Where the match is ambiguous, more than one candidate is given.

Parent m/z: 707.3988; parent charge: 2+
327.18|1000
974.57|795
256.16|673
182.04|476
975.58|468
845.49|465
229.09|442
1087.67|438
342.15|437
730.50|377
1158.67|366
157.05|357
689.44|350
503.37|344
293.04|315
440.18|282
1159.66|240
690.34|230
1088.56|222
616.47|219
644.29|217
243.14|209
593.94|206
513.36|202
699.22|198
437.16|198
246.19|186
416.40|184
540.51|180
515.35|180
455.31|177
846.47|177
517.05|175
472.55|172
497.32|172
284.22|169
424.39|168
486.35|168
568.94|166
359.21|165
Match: [+43.0058]-IVAIEDGAVSGIVK, strong, 90%
Modifications: carbamylation on the N-terminus; Formula: C62H108N16O21; Precursor mass error: -3.1 ppm; Intensity explained: 58%; Backbone bonds with an ion: 10 of 13; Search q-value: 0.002; Precursor neutral mass: 1412.783 Da; Order not shown by the fragments: G7-V9, V13-K14
What each peak is:
mz,ion
157.05,b1
246.19,y2
256.16,b2
327.18,b3
359.21,y3
416.40,y4
440.18,b4
486.35,y5-NH3
503.37,y5
699.22,p-NH3++
730.50,y8
845.49,y9
846.47,y9 M+1
974.57,y10
975.58,y10 M+1
1087.67,y11
1088.56,y11 M+1
1158.67,y12
1159.66,y12 M+1

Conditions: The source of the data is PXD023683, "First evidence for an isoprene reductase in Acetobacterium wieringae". The digestion used trypsin. Acquisition details: instrument Orbitrap Fusion Lumos, fragmentation HCD. Fragments were measured at unit resolution, so match them within 0.5 m/z.